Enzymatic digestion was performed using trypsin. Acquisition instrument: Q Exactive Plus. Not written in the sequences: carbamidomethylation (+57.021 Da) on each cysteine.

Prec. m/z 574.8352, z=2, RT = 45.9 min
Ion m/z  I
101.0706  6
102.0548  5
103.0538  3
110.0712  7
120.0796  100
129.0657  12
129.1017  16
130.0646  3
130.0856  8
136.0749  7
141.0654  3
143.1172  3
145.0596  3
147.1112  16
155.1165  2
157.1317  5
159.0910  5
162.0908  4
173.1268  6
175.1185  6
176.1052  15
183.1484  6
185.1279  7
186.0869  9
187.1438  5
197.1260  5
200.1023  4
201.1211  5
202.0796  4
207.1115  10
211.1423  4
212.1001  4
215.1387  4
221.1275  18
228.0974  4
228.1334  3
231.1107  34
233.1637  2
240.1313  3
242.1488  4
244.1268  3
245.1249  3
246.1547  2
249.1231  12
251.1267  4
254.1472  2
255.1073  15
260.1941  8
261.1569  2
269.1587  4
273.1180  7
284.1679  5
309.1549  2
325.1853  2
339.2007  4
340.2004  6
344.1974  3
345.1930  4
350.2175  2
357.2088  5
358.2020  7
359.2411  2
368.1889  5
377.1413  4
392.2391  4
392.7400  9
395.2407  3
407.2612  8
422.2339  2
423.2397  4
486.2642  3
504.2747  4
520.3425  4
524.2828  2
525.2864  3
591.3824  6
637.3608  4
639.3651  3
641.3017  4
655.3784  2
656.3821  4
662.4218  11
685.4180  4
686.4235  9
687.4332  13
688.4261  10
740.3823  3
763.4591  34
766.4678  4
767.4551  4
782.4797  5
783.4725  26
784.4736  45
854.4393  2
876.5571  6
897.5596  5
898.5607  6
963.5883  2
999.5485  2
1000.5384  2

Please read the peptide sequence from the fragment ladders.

A neutral mass of 1147.656 Da follows from the precursor at m/z 574.8352 with charge 2+.

y-ion ladder, read starting at the C-terminus, from H2O plus a proton (19.018):
y1 147.1112: +128.0934 = K
y2 260.1941: +113.0829 = L/I
y3 407.2612: +147.0671 = F
y4 520.3425: +113.0813 = L/I
y5 591.3824: +71.0399 = A
y6 662.4218: +71.0394 = A
y7 763.4591: +101.0373 = T
y8 876.5571: +113.0980 = L/I
y9 963.5883: +87.0312 = S
MH+ minus the last y ion: 185.07 = a gap that could be A + N, or G + Q

b series | from N-terminus | start H+ (1.007):
b 129.0657: +128.0584 = a gap that could be Q, or A + G
b 186.0869: +57.0212 = G
b 273.1180: +87.0311 = S

Partial sequence: [128.0584 Da]GSLTAALFLK. Leu and Ile weigh the same, so both are written L.

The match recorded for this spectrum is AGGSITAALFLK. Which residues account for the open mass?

128.0584: AG, 128.059 by calculation
Its calculated mass is 1147.660 Da, and the precursor gives 1147.656.

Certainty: very high, 99%
Peak identities: 147.1112 y1, 260.1941 y2, 407.2612 y3, 520.3425 y4, 591.3824 y5, 662.4218 y6, 763.4591 y7, 876.5571 y8, 963.5883 y9, 129.0657 b2, 186.0869 b3, 273.1180 b4, 129.1017 y1-H2O, 130.0856 y1-NH3, 255.1073 b4-H2O, 368.1889 b5-H2O, 101.0706 a2, 245.1249 a4, 202.0796 int GGS, 244.1268 int TAA, 357.2088 int ITAA, 120.0796 immonium F